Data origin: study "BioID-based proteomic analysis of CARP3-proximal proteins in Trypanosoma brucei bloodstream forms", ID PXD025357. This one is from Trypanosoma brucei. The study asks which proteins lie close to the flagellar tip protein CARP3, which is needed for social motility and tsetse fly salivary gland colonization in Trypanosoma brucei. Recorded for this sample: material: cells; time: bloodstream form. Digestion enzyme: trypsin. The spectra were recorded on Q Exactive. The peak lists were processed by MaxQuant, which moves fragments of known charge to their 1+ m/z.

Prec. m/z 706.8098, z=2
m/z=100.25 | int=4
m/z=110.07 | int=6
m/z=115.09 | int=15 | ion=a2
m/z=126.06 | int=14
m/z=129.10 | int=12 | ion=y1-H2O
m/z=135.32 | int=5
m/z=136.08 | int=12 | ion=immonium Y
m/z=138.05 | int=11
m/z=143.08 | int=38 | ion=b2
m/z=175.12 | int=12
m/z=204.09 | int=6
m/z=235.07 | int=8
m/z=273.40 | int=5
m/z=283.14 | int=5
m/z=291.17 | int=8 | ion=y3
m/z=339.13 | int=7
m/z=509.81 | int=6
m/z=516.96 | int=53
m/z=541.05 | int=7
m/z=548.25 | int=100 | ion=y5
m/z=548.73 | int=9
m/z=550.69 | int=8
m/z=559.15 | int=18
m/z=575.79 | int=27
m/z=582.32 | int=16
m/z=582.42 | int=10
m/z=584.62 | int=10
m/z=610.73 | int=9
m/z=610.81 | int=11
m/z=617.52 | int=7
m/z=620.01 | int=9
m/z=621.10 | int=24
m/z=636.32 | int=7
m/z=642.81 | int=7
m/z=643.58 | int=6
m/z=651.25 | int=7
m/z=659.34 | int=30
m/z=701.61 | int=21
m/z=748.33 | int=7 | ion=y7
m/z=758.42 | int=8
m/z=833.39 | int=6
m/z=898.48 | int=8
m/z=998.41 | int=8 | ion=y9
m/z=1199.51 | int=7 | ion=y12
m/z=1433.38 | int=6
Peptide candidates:
  AAAGGSSYAEPC[Carbamidomethyl]SGK | very likely
PTMs: carbamidomethylation on C12 | Chemical formula: C57H89N17O23S | Calculated mass: 1411.6038 Da | Error: +0.9 ppm | Matched intensity: 33% | From protein: Uncharacterized protein (Tb09.160.4760, Q38ES9) | Organism: Trypanosoma brucei | Order not shown by the fragments: G4-S6, S7-Y8, A9-E10, P11-C12, S13-K15